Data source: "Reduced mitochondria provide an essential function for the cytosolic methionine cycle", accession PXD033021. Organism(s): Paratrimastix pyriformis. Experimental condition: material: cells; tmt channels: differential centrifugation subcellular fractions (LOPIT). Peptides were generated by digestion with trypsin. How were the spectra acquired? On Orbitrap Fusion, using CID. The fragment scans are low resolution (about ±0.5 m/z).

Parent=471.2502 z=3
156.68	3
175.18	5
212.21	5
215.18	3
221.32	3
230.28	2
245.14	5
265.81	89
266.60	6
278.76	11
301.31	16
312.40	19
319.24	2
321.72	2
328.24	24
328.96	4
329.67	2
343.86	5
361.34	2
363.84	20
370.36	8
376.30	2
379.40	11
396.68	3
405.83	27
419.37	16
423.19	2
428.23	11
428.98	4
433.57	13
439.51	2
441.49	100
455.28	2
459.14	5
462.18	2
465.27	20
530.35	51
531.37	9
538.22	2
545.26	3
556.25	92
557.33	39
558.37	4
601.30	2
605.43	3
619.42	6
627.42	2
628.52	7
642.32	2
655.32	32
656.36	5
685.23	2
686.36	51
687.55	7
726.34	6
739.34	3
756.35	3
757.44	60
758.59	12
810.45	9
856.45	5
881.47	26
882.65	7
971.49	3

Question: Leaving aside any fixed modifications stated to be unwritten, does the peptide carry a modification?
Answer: Yes, the peptide has a TMT 6/10/11-plex tag on the N-terminus.

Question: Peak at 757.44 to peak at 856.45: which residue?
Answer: Between the peaks lies a gap of 99.01, matching valine (V), for which the residue mass is 99.07.

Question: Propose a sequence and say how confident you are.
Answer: (+229.16)-VIDEAVDEHR [firm]

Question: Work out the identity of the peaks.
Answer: 156.68 is y2^2 | 175.18 is y1 | 278.76 is y4^2 | 301.31 is a1 | 328.24 is y5^2 | 363.84 is y6^2 | 379.40 is b5^2 | 419.37 is y7-H2O^2 | 428.23 is y7^2 | 465.27 is prec-H2O^3 | 538.22 is y4-H2O | 556.25 is y4 | 619.42 is b9^2 | 655.32 is y5 | 656.36 is y5 13C | 686.36 is b4 | 687.55 is b4 13C | 726.34 is y6 | 757.44 is b5 | 758.59 is b5 13C | 856.45 is b6 | 971.49 is b7

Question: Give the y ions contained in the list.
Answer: y1, y2, y4, y5, y6 and y7.